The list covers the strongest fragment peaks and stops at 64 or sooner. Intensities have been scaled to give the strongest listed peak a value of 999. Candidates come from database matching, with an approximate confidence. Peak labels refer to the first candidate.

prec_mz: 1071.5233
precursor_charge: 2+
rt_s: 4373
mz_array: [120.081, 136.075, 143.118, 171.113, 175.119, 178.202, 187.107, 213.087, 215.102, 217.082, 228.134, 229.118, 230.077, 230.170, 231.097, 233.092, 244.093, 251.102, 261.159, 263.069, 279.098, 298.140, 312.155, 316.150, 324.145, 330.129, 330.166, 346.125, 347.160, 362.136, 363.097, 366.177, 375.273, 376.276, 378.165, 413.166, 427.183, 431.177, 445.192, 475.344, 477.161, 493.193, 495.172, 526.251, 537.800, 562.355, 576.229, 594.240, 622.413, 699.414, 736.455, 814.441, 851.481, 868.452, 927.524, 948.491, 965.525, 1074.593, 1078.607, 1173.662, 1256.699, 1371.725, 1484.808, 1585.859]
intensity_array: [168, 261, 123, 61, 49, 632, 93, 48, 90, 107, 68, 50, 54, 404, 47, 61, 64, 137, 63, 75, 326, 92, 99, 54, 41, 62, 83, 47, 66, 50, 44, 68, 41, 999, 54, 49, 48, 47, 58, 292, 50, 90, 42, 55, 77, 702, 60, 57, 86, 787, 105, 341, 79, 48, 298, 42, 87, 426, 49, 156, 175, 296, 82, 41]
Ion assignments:
F immonium	120.081
Y immonium	136.075
internal DV-CO	187.107
internal DV	215.102
internal DT	217.082
internal LD	229.118
cleaved tag	230.170
a2+	251.102
internal FL	261.159
internal DM[Oxidation]	263.069
b2+	279.098
internal VDT-H2O	298.140
internal DTL-H2O	312.155
internal VDT	316.150
internal HW	324.145
internal DVD	330.129
internal DTL	330.166
internal DM[Oxidation]V	362.136
internal LDH	366.177
y1+	376.276
b3+	378.165
internal DVDT	431.177
internal DTLD	445.192
b4+	493.193
y2+	562.355
b5-H2O+	576.229
b5+	594.240
y3+	699.414
y4+	814.441
y5+	927.524
y6+	1074.593
y7+	1173.662
y8-CH4SO+	1256.699
y9-CH4SO+	1371.725
y10-CH4SO+	1484.808
y11-CH4SO+	1585.859
Suggested sequence: YDVDTLDM[Oxidation]VFLDHWK[TMT6plex]
How sure: 99%
Mods: oxidation on M8 and a TMT 6/10/11-plex tag on K15; Elemental formula: C96[13C]4H145N20[15N]O29S; Calculated monoisotopic mass: 2141.0342 Da; Error: -1.0 ppm; Share of listed intensity explained: 74%; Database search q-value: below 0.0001; From protein: Catechol O-methyltransferase (Comt, O88587); Taxon: Mus musculus; Residues whose order the peaks leave open: Y1-D2, L6-M8

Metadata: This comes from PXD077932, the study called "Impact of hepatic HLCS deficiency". The material is from Mus musculus. The sample: run type: fraction series; material: liver; genotype: Hlcs floxed; time: 24 h fasted; tmt mix: eGFP-injected control and iCre-injected Hlcs liver knockout; fraction: 14. Digestion: trypsin. Instrument: Orbitrap Fusion Lumos, HCD.